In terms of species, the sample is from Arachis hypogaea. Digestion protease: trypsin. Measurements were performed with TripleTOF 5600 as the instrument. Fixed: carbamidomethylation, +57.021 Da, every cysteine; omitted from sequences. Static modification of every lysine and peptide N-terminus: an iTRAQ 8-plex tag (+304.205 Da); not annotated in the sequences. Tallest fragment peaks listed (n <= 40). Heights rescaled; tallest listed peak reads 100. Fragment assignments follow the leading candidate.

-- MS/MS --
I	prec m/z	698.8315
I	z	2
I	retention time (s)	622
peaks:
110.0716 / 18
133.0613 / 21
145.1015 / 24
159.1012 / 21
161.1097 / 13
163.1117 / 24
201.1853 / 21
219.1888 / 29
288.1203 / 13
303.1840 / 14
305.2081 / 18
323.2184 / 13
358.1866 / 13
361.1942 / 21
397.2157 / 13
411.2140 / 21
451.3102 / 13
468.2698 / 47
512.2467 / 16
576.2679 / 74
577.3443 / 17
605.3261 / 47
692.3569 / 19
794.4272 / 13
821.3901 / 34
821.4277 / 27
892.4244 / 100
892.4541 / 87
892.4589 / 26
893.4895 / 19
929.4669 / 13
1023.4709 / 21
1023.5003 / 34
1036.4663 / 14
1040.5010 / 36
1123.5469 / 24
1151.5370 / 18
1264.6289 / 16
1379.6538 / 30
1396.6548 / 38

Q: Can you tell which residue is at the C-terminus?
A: Residue: asparagine (N).

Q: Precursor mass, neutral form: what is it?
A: Subtract 1.00728 from the m/z and multiply the result by 2: 1395.648 Da.

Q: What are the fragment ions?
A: 892.4541 -> b5; 576.2679 -> b7^2+; 468.2698 -> b1; 605.3261 -> b2; 1023.5003 -> b6; 1123.5469 -> a7; 411.2140 -> b4^2+; 133.0613 -> y1; 692.3569 -> b3; 110.0716 -> imm. H; 1151.5370 -> b7; 577.3443 -> a2; 512.2467 -> b6^2+; 1264.6289 -> b8; 288.1203 -> int(SEA)

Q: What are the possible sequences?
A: YHSEAMQLN
Probability: 99%

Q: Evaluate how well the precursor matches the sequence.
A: Expected m/z 698.8453; deviation -19.7 ppm.